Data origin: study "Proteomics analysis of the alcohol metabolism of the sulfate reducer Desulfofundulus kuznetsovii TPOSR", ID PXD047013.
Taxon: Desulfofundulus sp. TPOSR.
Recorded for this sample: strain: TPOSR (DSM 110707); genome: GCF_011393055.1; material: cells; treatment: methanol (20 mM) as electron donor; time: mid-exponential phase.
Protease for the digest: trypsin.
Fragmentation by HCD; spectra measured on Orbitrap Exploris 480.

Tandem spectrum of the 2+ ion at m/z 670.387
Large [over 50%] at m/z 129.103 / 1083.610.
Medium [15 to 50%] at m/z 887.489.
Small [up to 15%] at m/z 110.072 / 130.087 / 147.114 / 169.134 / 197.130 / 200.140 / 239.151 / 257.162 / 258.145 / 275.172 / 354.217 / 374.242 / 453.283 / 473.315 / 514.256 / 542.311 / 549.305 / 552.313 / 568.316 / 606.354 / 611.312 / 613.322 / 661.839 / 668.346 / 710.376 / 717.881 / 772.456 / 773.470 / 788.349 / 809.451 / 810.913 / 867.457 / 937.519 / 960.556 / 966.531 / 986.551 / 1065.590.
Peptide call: GAKPVDGELVVQK
How sure: very high, 99%
Modifications: none | Monoisotopic mass: 1338.7507 Da | Intensity explained: 79% | Cleavages seen: 9 of 12 | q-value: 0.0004 | From protein: ATP-dependent 6-phosphofructokinase (pfkA, A0A1M6DFJ2) | Location: 241-253 | Peptide ends: one end was not made by the enzyme
Assignments: {"y1-H2O": 129.103, "y1-NH3": 130.087, "y1": 147.114, "int(PV-CO)": 169.134, "int(PV)": 197.130, "int(AK)": 200.140, "b3-H2O": 239.151, "b3": 257.162, "y2-NH3": 258.145, "y2": 275.172, "b4": 354.217, "y3": 374.242, "b5": 453.283, "y4": 473.315, "y10++": 542.311, "b6": 568.316, "y11++": 606.354, "y7": 772.456, "b9": 867.457, "y8": 887.489, "b10": 966.531, "y9": 986.551, "b11": 1065.590, "y10": 1083.610}